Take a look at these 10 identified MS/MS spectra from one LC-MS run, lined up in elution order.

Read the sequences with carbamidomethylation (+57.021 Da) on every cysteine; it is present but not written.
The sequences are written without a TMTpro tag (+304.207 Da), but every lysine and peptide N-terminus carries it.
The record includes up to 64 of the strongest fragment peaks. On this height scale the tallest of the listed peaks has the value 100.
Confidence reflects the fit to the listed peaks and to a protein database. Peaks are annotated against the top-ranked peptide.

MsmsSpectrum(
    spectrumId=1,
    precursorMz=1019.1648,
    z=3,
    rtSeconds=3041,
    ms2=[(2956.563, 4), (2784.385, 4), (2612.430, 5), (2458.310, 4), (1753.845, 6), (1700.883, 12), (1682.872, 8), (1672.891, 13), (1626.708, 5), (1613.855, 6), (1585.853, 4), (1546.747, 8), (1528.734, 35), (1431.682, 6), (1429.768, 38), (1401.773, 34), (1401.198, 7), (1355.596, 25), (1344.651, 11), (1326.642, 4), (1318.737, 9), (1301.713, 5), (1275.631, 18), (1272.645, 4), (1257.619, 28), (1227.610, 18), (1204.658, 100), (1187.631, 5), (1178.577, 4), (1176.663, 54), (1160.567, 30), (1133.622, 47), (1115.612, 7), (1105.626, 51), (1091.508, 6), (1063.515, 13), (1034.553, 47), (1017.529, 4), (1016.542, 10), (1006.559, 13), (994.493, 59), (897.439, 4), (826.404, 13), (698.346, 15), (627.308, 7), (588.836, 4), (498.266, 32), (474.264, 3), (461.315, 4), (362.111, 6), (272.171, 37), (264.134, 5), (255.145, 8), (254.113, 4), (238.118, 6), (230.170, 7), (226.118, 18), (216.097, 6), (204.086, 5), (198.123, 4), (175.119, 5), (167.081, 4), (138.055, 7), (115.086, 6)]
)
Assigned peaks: y(1) +R 175.12 | y(2) +P 272.17 | y(4) +PE 498.27 | y(5) +E 627.31 | y(6) +A 698.35 | y(7) +Q 826.40 | y(8) +A 897.44 | y(9) +P 994.49 | y(12) +PPS(+79.97) 1355.60 | y(15) +PSS 1626.71 | b(1) +R 461.32 | b(7)²⁺ 474.26 | b(8) +S 1034.55 | b(9) +V 1133.62 | b(10) +A 1204.66 | b(11) +P 1301.71 | b(12) +Q 1429.77 | b(14) +PS 1613.86 | b(15) +S 1700.88 | y(2)-NH3 255.15 | y(10)-H3PO4 1063.52 | y(11)-H3PO4 1160.57 | y(12)-H3PO4 1257.62 | y(13)-H3PO4 1344.65 | y(14)-H3PO4 1431.68 | y(15)-H3PO4 1528.73 | y(17)-H3PO4 1753.85 | b(8)-H2O 1016.54 | b(8)-NH3 1017.53 | b(9)-H2O 1115.61 | b(10)-NH3 1187.63 | b(15)-H2O 1682.87 | a(8) 1006.56 | a(9) 1105.63 | a(10) 1176.66 | a(12) 1401.77 | a(14) 1585.85 | a(15) 1672.89 | internal PQ-CO 198.12 | internal PQ 226.12 | internal PPS(+79.97) 362.11
Suggested sequence: RSPASSGSVAPQPSSPPS(+79.97)PAQAEPEPR - 98%
Elemental formula: C120[13C]7H205N36[15N]2O47P | Share of listed intensity explained: 85% | Measured neutral mass: 3054.473 Da

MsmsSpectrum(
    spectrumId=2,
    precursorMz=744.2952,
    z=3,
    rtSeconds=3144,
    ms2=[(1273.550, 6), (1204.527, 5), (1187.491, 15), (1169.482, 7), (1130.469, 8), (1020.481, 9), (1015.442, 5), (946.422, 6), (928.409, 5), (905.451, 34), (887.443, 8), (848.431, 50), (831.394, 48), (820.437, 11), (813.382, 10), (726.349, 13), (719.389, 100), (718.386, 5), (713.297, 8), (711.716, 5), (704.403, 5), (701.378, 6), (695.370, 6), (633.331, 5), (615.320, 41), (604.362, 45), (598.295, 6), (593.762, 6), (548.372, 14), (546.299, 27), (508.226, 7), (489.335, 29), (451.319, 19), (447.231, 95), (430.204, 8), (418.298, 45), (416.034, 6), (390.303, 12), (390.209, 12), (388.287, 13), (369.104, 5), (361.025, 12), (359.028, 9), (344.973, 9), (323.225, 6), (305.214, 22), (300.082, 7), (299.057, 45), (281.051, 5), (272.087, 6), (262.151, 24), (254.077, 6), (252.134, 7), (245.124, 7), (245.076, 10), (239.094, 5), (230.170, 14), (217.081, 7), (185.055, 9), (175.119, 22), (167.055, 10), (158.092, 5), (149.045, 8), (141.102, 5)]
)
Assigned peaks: y(1) +R 175.12 | y(2) +S 262.15 | y(3) +Q 390.21 | y(4) +G 447.23 | y(5) +V 546.30 | y(6) +S(+79.97) 713.30 | b(1) +L 418.30 | b(2) +A 489.34 | b(3) +D 604.36 | b(4) +D 719.39 | b(5) +E 848.43 | b(6) +G 905.45 | b(7) +D 1020.48 | y(1)-NH3 158.09 | y(2)-NH3 245.12 | y(4)-NH3 430.20 | y(6)-H3PO4 615.32 | y(8)-H3PO4 831.39 | y(9)-H3PO4 946.42 | b(4)-H2O 701.38 | b(6)-H2O 887.44 | b(9)-H3PO4 1204.53 | a(1) 390.30 | a(5) 820.44 | internal SE 217.08 | internal DE 245.08 | tag ion 305.21
Suggested sequence: LADDEGDS(+79.97)DSES(+79.97)VGQSR - 95%
Elemental formula: C75[13C]7H134N22[15N]2O44P2 | Share of listed intensity explained: 68% | Measured neutral mass: 2229.864 Da

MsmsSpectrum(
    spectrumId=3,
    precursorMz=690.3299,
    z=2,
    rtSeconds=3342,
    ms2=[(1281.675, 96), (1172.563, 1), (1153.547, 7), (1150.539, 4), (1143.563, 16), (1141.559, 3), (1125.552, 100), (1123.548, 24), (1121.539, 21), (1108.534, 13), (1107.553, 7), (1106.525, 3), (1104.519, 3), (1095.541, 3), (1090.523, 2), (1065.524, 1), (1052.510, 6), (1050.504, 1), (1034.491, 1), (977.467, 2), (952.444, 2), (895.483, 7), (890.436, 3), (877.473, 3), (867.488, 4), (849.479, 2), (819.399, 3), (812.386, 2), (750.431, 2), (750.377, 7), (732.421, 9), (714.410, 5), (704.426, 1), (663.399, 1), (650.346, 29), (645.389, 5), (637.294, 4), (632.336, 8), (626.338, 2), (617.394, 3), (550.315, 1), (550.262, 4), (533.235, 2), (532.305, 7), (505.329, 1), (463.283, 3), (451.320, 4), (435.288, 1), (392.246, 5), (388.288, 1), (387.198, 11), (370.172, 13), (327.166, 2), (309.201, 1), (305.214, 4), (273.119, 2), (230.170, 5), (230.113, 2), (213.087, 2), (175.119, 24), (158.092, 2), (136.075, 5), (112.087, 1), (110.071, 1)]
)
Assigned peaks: y(1) +R 175.12 | y(3) +PD 387.20 | y(4) +Y 550.26 | y(5) +S 637.29 | y(6) +L 750.38 | b(1) +S 392.25 | b(2) +A 463.28 | b(7) 1090.52 | y(1)-NH3 158.09 | y(2)-NH3 273.12 | y(3)-NH3 370.17 | y(4)-NH3 533.24 | y(7)-H3PO4 819.40 | y(8)-H3PO4 890.44 | b(3)-H3PO4 532.31 | b(4)-H3PO4 645.39 | b(5)-H3PO4 732.42 | b(5)-H2O 812.39 | b(6)-H3PO4 895.48 | a(2) 435.29 | immonium R-NH3 112.09 | immonium Y 136.08 | tag ion 305.21
Suggested sequence: SAS(+79.97)LSYPDR - 98%
Elemental formula: C50[13C]7H92N13[15N]2O22P | Share of listed intensity explained: 24% | Measured neutral mass: 1378.645 Da

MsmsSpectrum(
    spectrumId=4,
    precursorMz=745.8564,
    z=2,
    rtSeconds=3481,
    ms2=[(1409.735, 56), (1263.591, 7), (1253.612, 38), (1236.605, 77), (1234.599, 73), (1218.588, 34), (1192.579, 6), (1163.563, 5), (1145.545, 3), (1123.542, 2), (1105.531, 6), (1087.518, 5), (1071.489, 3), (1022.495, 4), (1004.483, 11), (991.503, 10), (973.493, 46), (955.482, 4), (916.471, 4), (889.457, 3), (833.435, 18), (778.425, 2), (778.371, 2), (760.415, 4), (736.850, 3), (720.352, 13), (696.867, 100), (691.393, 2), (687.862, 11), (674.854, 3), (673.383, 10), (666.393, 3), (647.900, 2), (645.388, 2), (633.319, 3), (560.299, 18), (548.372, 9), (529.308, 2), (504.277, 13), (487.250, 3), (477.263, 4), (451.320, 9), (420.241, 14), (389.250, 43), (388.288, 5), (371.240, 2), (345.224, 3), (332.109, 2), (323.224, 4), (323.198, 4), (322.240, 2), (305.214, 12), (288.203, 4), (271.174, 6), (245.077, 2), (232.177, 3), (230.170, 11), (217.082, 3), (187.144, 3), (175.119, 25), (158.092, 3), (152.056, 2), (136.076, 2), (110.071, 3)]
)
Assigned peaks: y(1) +R 175.12 | y(2) +I 288.20 | y(3) +T 389.25 | y(4) +D 504.28 | y(5) +E 633.32 | y(6) +S 720.35 | y(7) +I 833.44 | b(1) +D 420.24 | b(2) +G 477.26 | y(1)-NH3 158.09 | y(2)-NH3 271.17 | y(3)-H2O 371.24 | y(4)-NH3 487.25 | y(8)-H3PO4 916.47 | y(9)-H3PO4 973.49 | b(3)-H3PO4 560.30 | b(4)-H3PO4 673.38 | b(5)-H3PO4 760.42 | b(6)-H3PO4 889.46 | b(7)-H3PO4 1004.48 | b(8)-H3PO4 1105.53 | p-H3PO4²⁺ 696.87 | p-H2O²⁺ 736.85 | internal SE 217.08 | internal ED 245.08 | internal SED 332.11 | tag ion 305.21
Suggested sequence: DGT(+79.97)ISEDTIR - 99%
Elemental formula: C52[13C]7H101N14[15N]2O26P | Share of listed intensity explained: 47% | Measured neutral mass: 1489.698 Da

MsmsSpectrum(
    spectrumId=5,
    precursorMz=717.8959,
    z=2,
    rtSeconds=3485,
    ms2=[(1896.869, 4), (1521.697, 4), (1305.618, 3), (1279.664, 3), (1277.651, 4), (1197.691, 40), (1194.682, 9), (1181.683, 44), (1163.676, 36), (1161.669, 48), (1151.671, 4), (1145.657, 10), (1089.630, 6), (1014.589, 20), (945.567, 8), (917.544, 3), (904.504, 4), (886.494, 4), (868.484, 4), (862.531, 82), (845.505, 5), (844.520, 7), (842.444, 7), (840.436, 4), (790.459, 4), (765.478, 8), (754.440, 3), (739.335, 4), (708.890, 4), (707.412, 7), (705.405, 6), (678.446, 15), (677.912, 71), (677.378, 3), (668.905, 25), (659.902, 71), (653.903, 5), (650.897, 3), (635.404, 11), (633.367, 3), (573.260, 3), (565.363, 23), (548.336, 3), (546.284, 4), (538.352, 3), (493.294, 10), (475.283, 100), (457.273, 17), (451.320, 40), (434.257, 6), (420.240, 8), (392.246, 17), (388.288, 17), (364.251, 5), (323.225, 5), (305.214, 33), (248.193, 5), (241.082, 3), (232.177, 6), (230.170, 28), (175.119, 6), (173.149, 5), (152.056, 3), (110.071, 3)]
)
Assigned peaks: y(1) +K 451.32 | y(2) +N 565.36 | y(3) +L 678.45 | y(4) +S 765.48 | y(5) +P 862.53 | b(1) +S 392.25 | b(2) +T(+79.97) 573.26 | y(2)-NH3 548.34 | y(5)-H2O 844.52 | y(5)-NH3 845.51 | y(6)-H3PO4 945.57 | b(2)-H3PO4 475.28 | b(4)-H2O 739.34 | b(6)-H3PO4 886.49 | a(1) 364.25 | p-H3PO4²⁺ 668.91 | p-H2O²⁺ 708.89 | tag ion 305.21
Suggested sequence: ST(+79.97)PSLNK - 99%
Elemental formula: C47[13C]14H106N11[15N]4O21P | Share of listed intensity explained: 40% | Measured neutral mass: 1433.777 Da

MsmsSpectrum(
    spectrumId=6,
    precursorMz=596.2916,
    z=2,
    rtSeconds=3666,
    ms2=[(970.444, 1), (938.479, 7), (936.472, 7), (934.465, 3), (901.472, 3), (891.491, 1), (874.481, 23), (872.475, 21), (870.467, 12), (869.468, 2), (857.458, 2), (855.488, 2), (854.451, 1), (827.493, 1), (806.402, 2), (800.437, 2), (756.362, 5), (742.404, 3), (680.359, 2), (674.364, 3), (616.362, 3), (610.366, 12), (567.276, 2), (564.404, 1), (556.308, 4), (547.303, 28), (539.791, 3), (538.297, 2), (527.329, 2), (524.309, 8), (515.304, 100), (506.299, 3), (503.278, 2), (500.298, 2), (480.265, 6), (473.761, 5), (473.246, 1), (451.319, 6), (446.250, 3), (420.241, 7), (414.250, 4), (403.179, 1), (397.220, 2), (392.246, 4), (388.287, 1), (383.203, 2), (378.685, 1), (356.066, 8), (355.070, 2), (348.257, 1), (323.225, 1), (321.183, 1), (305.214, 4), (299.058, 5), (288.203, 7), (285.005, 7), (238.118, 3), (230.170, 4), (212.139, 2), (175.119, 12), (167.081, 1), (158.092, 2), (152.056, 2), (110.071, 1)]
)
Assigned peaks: y(1) +R 175.12 | y(2) +L 288.20 | b(1) +D 420.24 | b(2) +M(+15.99) 567.28 | b(3) +L 680.36 | y(1)-NH3 158.09 | y(4)-H3PO4 414.25 | y(5)-H3PO4 527.33 | y(6)-H3PO4 674.36 | b(2)-CH4SO 503.28 | b(3)-CH4SO 616.36 | b(5)-H3PO4 806.40 | a(1) 392.25 | p-H3PO4²⁺ 547.30 | tag ion 305.21
Suggested sequence: DM(+15.99)LGS(+79.97)LR - 99%
Elemental formula: C40[13C]7H84N11[15N]2O18PS | Share of listed intensity explained: 22% | Measured neutral mass: 1190.569 Da

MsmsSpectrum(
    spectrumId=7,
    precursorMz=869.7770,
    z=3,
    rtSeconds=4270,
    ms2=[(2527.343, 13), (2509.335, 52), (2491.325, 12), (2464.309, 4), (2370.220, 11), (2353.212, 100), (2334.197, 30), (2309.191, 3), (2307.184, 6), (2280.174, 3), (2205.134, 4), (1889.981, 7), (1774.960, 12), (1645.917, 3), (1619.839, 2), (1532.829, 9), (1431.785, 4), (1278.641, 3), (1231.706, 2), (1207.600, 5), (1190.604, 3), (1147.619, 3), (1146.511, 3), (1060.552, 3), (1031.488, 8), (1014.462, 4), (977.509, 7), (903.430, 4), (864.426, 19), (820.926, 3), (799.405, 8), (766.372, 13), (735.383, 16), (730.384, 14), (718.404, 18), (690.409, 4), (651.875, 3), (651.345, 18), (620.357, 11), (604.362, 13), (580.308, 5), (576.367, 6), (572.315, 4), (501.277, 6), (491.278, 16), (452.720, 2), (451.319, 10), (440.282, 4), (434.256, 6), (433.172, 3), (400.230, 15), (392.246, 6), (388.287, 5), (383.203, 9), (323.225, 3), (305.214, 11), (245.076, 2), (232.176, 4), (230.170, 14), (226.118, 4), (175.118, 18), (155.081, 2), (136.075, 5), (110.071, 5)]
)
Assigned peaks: y(1) +R 175.12 | y(3) +PQ 400.23 | y(4) +T 501.28 | y(5) +A 572.32 | y(7) +GT 730.38 | b(1) +S 392.25 | b(3) +ID 620.36 | b(4) +D 735.38 | b(5) +E 864.43 | b(6) +I 977.51 | b(8) +TE 1207.60 | b(9) +A 1278.64 | y(3)-NH3 383.20 | y(8)-H3PO4 799.41 | y(9)-H3PO4 1231.71 | y(10)-H3PO4²⁺ 651.88 | y(11)-H3PO4 1431.79 | y(12)-H3PO4 1532.83 | y(13)-H3PO4 1645.92 | y(14)-H3PO4 1774.96 | y(15)-H3PO4 1889.98 | b(7)-H2O 1060.55 | tag ion 305.21
Suggested sequence: SIDDEITEAKS(+79.97)GTATPQR - 95%
Elemental formula: C94[13C]14H182N25[15N]4O42P | Share of listed intensity explained: 31% | Measured neutral mass: 2606.309 Da

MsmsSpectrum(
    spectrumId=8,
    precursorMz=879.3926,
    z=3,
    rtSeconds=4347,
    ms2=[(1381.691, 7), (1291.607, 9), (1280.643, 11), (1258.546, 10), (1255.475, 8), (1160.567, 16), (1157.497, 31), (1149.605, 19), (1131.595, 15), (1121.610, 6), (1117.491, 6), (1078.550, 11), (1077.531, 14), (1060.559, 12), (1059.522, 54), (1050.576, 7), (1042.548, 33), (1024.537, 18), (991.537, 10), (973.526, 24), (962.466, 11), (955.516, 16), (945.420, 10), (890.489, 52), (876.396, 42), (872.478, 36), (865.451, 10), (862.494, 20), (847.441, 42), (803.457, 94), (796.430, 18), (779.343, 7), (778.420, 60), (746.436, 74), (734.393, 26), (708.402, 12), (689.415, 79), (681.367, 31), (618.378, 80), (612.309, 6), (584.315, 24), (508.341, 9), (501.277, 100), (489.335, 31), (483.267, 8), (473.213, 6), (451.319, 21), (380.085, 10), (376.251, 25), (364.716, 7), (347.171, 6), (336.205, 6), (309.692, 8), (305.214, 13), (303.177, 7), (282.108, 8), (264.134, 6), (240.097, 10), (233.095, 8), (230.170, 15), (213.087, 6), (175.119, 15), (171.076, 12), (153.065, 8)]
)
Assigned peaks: y(1) +R 175.12 | y(2) +Q 303.18 | y(4) +PT 501.28 | y(6) +PT(+79.97) 779.34 | y(7) +P 876.40 | y(10) +PDS(+79.97) 1255.48 | b(1) +A 376.25 | b(2) +L 489.34 | b(3) +E 618.38 | b(4) +A 689.42 | b(5) +G 746.44 | b(6) +G 803.46 | b(7) +S 890.49 | b(8) +T 991.54 | b(10) +SA 1149.61 | b(11) +M 1280.64 | b(12) +T 1381.69 | y(4)-H2O 483.27 | y(5)-H3PO4 584.32 | y(6)-H3PO4 681.37 | y(7)-H3PO4 778.42 | y(8)-H3PO4 945.42 | y(8)-H3PO4²⁺ 473.21 | y(10)-H3PO4 1157.50 | y(11)-H3PO4 1258.55 | b(7)-H2O 872.48 | b(8)-H2O 973.53 | b(9)-H2O 1060.56 | b(10)-H2O 1131.60 | a(7) 862.49 | a(10) 1121.61 | internal PD 213.09 | internal MT 233.10 | internal PDS(+79.97) 380.09 | tag ion 305.21
Suggested sequence: ALEAGGSTSAMTPDS(+79.97)PPT(+79.97)PTQR - 95%
Elemental formula: C97[13C]7H173N27[15N]2O44P2S | Share of listed intensity explained: 70% | Measured neutral mass: 2635.156 Da

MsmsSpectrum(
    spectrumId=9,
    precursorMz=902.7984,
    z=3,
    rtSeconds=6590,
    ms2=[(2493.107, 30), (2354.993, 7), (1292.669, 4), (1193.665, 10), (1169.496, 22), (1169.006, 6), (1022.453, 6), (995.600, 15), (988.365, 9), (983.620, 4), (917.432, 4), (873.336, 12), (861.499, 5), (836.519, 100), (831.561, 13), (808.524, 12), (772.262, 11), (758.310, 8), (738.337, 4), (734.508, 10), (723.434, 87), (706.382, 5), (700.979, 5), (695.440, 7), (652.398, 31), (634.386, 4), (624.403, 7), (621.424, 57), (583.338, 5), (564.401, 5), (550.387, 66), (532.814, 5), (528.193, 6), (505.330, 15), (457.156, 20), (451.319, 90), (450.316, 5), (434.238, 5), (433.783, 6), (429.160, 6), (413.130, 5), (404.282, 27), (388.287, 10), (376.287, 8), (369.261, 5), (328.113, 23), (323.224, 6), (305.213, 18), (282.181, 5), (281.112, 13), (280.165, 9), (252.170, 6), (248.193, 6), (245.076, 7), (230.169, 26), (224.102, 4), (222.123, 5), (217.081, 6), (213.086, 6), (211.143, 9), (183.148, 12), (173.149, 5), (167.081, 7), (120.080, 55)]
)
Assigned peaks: y(1) +K 451.32 | y(2) +V 550.39 | y(3) +A 621.42 | y(4) +L 734.51 | y(5) +P 831.56 | b(1) +V 404.28 | b(2) +T 505.33 | b(3) +F 652.40 | b(4) +A 723.43 | b(5) +L 836.52 | b(9) 1292.67 | b(3)-H2O 634.39 | a(1) 376.29 | a(3) 624.40 | a(4) 695.44 | a(5) 808.52 | internal LP-CO 183.15 | internal LP 211.14 | internal PD 213.09 | internal DT 217.08 | internal DE 245.08 | internal ALP 282.18 | internal PDD 328.11 | internal PDDE 457.16 | internal PDDEA 528.19 | immonium F 120.08 | tag ion 305.21
Suggested sequence: VTFALPDDEAEDTS(+79.97)PLAVK - 85%; alternatively VTFALPDDEAEDT(+79.97)SPLAVK - 10%
The doubt is over which residue is modified.
Elemental formula: C105[13C]14H191N22[15N]4O42P | Share of listed intensity explained: 69% | Measured neutral mass: 2705.373 Da

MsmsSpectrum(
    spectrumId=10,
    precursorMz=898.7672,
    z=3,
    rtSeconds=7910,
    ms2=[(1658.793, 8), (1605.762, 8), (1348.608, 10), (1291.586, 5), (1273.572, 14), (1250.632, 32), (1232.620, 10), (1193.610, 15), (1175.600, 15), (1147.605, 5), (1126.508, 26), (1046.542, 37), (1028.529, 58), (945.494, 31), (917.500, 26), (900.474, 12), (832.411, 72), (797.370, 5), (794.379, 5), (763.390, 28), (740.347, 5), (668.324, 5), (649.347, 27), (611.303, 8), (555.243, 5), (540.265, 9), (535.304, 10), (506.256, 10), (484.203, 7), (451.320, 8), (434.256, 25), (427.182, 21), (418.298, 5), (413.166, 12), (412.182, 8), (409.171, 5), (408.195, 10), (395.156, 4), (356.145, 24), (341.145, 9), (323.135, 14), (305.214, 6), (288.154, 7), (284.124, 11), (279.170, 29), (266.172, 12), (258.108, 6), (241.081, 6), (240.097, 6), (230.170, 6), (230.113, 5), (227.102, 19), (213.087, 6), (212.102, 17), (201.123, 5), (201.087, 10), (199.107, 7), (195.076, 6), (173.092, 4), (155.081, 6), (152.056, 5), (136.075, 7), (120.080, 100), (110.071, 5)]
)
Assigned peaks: y(2) +FL 279.17 | b(1) +E 434.26 | b(2) +T 535.30 | b(3) +N 649.35 | b(4) +N 763.39 | b(8) 1291.59 | b(9) +G 1348.61 | b(5)-H3PO4 832.41 | b(6)-H3PO4 945.49 | b(7)-H3PO4 1046.54 | b(7)-H2O 1126.51 | b(8)-H3PO4 1193.61 | b(8)-H2O 1273.57 | b(9)-H3PO4 1250.63 | b(12)-H3PO4 1605.76 | internal GP 155.08 | internal EA-CO 173.09 | internal PE-CO 199.11 | internal EA 201.09 | internal TV 201.12 | internal QT-H2O 212.10 | internal PE 227.10 | internal QT 230.11 | internal EQ-H2O 240.10 | internal EQ 258.11 | internal GPE 284.12 | internal PEE 356.15 | internal GPEE 413.17 | internal PEEA 427.18 | internal PEEAL 540.27 | internal PEEALA 611.30 | immonium F 120.08 | tag ion 305.21
Suggested sequence: ETNNS(+79.97)LTFGPEEALAEQTVFL - 98%
Elemental formula: C110[13C]7H182N25[15N]2O43P | Share of listed intensity explained: 68% | Measured neutral mass: 2693.280 Da

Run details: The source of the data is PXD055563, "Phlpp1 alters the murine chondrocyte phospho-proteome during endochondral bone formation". Species of origin: Mus musculus. Experimental condition: material: chondrocytes; extract: phosphopeptide enriched (Fe-NTA); fraction: 11. Digested with trypsin. These spectra were measured on Orbitrap Fusion Lumos.